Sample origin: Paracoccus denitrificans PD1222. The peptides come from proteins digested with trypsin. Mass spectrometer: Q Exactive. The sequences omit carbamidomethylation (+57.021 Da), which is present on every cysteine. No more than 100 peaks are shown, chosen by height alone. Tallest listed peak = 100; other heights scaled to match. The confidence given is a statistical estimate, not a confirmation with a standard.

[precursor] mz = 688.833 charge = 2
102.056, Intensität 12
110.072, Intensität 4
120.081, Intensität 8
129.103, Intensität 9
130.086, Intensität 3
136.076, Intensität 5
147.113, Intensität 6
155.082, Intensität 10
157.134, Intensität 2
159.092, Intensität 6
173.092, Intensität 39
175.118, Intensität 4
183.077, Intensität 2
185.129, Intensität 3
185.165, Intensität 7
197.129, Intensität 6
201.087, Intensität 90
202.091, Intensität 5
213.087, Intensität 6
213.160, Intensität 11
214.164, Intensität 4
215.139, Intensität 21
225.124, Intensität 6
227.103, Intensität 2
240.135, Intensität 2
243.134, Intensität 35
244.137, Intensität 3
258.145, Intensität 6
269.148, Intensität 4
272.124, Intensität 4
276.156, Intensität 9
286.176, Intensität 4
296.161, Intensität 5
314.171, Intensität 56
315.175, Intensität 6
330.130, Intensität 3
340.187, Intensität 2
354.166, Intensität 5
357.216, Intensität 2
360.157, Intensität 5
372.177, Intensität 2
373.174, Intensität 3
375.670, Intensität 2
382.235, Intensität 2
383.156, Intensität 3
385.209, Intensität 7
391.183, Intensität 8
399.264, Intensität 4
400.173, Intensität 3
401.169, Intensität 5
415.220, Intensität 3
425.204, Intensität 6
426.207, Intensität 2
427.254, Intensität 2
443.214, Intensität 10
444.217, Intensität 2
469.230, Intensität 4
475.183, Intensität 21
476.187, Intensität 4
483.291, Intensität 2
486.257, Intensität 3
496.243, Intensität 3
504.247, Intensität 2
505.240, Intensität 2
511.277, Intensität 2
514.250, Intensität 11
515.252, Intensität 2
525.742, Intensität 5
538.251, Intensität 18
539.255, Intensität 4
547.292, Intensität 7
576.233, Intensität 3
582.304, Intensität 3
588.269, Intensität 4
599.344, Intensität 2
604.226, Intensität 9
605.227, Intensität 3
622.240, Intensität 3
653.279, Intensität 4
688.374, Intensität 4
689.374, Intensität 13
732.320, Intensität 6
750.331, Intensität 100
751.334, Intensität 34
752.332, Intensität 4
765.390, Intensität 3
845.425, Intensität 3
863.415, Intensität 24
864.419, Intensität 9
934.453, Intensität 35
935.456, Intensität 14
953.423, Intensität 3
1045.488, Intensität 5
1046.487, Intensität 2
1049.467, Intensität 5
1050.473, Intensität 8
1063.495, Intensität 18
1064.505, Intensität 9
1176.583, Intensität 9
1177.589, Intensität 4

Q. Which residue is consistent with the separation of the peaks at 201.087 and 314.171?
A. The residue matching the gap of 113.084 is leucine or isoleucine (L/I), residue mass 113.084.

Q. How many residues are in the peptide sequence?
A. 12 amino acid residues.

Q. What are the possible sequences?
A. AELEALPDFDEK
ID confidence: very high, 99%

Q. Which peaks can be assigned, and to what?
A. 750.331 (y6), 201.087 (b2), 314.171 (b3), 173.092 (a2), 243.134 (int EL), 934.453 (y8), 751.334 (y6 isotope), 863.415 (y7), 475.183 (int PDFD), 215.139 (int EL-CO), 1063.495 (y9), 538.251 (y4), 935.456 (y8 isotope), 102.056 (imm. E), 514.250 (b5), 443.214 (b4), 1064.505 (y9 isotope), 276.156 (y2), 129.103 (y1-H2O), 604.226 (int PDFDE), 1176.583 (y10), 864.419 (y7 isotope), 120.081 (imm. F), 391.183 (y3), 425.204 (b4-H2O), 147.113 (y1), 213.087 (int PD), 732.320 (y6-H2O), 225.124 (int EL-H2O), 258.145 (y2-H2O), 315.175 (b3 isotope), 1045.488 (y9-H2O), 202.091 (b2 isotope), 296.161 (b3-H2O), 360.157 (int PDF), 354.166 (int ELE-H2O), 476.187 (int PDFD isotope), 1177.589 (y10 isotope), 653.279 (y5), 286.176 (a3), 539.255 (y4 isotope), 752.332 (y6 2nd isotope), 130.086 (y1-NH3), 185.129 (int AL), 415.220 (a4), 486.257 (a5), 605.227 (int PDFDE isotope), 496.243 (b5-H2O), 373.174 (y3-H2O), 244.137 (int EL isotope), 372.177 (int ELE), 515.252 (b5 isotope), 1046.487 (y9-H2O isotope), 444.217 (b4 isotope), 375.670 (y6++), 427.254 (int LEAL), 157.134 (int AL-CO), 426.207 (b4-H2O isotope), 183.077 (b2-H2O)